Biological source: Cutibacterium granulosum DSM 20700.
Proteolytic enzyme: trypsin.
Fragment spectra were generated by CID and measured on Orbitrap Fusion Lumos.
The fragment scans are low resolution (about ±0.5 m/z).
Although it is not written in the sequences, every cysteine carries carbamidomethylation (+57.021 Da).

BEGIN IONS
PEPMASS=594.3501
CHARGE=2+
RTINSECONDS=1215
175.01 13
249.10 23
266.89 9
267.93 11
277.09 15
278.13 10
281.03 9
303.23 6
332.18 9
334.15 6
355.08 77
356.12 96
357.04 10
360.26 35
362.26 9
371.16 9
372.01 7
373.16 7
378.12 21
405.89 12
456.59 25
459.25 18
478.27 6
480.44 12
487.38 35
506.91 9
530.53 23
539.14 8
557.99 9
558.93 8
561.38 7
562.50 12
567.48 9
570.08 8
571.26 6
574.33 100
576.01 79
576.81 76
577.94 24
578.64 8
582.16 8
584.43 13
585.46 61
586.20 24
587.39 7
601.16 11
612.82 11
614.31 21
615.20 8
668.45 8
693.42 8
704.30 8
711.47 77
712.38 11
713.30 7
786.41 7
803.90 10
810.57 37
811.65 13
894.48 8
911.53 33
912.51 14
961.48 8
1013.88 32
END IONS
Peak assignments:
175.01: y1
303.23: y2
487.38: y4
574.33: y5
711.47: y6
356.12: y6^2
810.57: y7
405.89: y7^2
911.53: y8
456.59: y8^2
277.09: b2
378.12: b3
614.31: b5
693.42: y6-18
894.48: y8-17
360.26: b3-18
459.25: b4-18
249.10: a2
585.46: parent-18^2
615.20: b5 iso1
712.38: y6 iso1
811.65: y7 iso1
912.51: y8 iso1
Interpretation: YITVHSAIKR 99%
Elemental formula: C54H90N16O14
Calculated monoisotopic mass: 1186.6822 Da
Precursor mass error: +2.9 ppm
Intensity explained: 52%
Neutral mass: 1186.686 Da
Cleavage: one end was not made by the enzyme